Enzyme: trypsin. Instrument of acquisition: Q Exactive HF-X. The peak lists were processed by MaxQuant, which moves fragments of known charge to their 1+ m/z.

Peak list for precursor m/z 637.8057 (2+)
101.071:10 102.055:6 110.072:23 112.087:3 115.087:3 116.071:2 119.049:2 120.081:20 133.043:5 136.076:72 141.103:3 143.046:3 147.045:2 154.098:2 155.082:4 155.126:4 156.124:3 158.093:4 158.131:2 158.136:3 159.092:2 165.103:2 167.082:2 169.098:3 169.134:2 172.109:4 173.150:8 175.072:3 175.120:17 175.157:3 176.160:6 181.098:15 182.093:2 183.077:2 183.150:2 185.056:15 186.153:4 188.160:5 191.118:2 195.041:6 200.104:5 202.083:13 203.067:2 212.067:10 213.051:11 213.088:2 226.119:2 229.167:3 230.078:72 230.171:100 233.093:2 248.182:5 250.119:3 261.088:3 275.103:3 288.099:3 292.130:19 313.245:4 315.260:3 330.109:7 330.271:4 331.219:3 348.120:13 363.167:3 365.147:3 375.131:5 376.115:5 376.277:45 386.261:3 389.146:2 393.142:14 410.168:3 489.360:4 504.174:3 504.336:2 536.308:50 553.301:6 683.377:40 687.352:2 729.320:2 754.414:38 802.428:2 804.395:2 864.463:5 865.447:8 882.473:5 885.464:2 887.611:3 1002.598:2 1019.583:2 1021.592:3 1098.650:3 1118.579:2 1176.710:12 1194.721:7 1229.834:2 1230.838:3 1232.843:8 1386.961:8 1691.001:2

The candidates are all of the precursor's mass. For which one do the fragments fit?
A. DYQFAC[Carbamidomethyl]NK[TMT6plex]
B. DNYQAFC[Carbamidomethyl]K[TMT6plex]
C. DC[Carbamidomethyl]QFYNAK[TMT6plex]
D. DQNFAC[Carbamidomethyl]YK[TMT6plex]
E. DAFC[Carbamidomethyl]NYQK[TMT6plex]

Candidate B. Matching b and y ions: 1 for A, 7 for B, 1 for C, 1 for D and 2 for E.

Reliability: almost certain, 99%
Annotation: 101.071 imm Q; 120.081 imm F; 133.043 imm C(cam); 136.076 imm Y; 172.109 QA-CO internal; 200.104 QA internal; 202.083 a2; 212.067 b2-H2O; 213.051 b2-NH3; 230.078 b2; 230.171 whole tag; 292.130 YQ internal; 363.167 YQA internal; 365.147 a3; 375.131 b3-H2O; 376.115 b3-NH3; 376.277 y1; 393.142 b3; 504.174 b4-NH3; 536.308 y2; 683.377 y3; 754.414 y4; 865.447 y5-NH3; 882.473 y5